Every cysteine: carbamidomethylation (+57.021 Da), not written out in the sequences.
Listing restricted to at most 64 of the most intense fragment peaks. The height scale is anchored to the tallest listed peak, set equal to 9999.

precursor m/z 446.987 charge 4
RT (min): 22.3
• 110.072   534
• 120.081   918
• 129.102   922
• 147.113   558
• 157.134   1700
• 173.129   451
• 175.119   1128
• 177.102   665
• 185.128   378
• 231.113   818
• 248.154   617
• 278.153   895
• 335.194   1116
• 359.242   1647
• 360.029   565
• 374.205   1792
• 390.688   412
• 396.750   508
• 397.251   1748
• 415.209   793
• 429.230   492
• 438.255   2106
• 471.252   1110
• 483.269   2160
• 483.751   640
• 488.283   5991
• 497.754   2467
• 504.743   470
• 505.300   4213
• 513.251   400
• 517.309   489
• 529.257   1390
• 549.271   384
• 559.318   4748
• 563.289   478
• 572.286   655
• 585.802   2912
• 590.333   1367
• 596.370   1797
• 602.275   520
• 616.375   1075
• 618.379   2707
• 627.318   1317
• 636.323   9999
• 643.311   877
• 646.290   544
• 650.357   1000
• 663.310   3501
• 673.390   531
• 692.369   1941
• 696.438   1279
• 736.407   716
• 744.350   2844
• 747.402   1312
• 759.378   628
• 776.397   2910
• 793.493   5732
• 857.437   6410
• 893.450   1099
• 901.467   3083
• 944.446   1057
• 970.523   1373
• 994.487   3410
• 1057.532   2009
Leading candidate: AIESITLDREEIHMK, 99%
Modifications: none
Molecular formula: C76H129N21O26S
Theoretical neutral mass: 1783.9138 Da
Intensity explained: 25%
Bond coverage: 8 of 14
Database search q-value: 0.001
Residues whose order the peaks leave open: E3-I5, D8-I12
Marked peaks: {"636.32": "y10^2", "857.44": "y14^2", "585.80": "y9^2", "157.13": "a2", "529.26": "y8^2", "627.32": "y10-H2O^2", "129.10": "y1-H2O", "278.15": "y2", "415.21": "y3", "147.11": "y1", "110.07": "immonium H", "185.13": "b2"}
Likely interfering peptide: GFTKDNLAEALR, charge 3, m/z 445.57; its peaks: y1 175.12, y3 359.24, y4 488.28, y5 559.32, b6 663.31, b7 776.40, y8 901.47

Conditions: The sample comes from Polytomella sp. SAG 198.80. Protein cleavage by trypsin. Note that the instrument was Q Exactive HF.